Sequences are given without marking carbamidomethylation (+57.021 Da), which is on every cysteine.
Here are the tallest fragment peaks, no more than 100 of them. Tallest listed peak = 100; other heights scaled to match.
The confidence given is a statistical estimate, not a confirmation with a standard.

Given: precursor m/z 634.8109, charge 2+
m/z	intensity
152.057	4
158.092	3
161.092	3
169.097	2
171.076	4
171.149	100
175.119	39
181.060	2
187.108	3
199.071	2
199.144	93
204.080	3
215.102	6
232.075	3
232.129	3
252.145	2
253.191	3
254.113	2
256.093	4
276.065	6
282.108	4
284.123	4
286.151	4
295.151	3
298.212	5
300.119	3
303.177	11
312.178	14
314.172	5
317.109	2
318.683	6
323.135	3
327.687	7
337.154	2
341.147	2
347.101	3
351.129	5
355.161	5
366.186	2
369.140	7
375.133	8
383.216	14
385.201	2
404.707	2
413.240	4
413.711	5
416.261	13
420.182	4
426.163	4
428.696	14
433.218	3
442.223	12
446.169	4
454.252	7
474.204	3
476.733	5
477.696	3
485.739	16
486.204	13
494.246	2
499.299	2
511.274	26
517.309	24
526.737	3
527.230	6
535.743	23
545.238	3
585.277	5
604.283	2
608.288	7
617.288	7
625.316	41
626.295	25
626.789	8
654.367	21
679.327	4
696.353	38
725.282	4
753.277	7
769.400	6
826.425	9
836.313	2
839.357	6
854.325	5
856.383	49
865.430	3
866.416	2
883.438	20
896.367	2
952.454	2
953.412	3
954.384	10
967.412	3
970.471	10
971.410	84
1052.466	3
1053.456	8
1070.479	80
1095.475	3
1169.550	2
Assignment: VVVDCANGAAHR [0.99]
Chemical formula: C51H85N19O17S
Monoisotopic mass: 1267.6092 Da
Error: -1.5 ppm
Share of listed intensity explained: 72%
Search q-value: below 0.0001
Species: Ruegeria pomeroyi
Stretches of unproven order: none
Explained peaks:
y(1) 175.12
y(2) 312.18
y(3) 383.22
y(4) 454.25
y(5) 511.27
y(6) 625.32
y(7) 696.35
y(8) 856.38
y(8)++ 428.70
y(9) 971.41
y(9)++ 486.20
y(10) 1070.48
y(10)++ 535.74
y(11) 1169.55
y(11)++ 585.28
b(2) 199.14
b(3) 298.21
b(4) 413.24
y(1)-NH3 158.09
y(2)-NH3 295.15
y(3)-NH3 366.19
y(5)-NH3 494.25
y(6)-NH3 608.29
y(7)-NH3 679.33
y(8)-NH3 839.36
y(8)-NH3++ 420.18
y(9)-NH3 954.38
y(9)-NH3++ 477.70
y(10)-H2O 1052.47
y(10)-NH3 1053.46
y(10)-H2O++ 526.74
y(10)-NH3++ 527.23
a(2) 171.15
precursor-NH3++ 626.30
internal VD-CO 187.11
internal CA-CO 204.08
internal VD 215.10
internal CA 232.08
internal DC 276.07
internal VVD 314.17
internal DCA 347.10
internal VDC 375.13
internal VDCA 446.17
internal VVDC 474.20

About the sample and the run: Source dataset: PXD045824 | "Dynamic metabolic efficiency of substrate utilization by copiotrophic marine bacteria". Species listed for the study: Alteromonas macleodii and Ruegeria pomeroyi DSS-3. Experimental condition: strain: DSS-3; material: cells; medium: glucose + acetate. The proteins underwent trypsin digestion. Acquisition instrument: Orbitrap Fusion.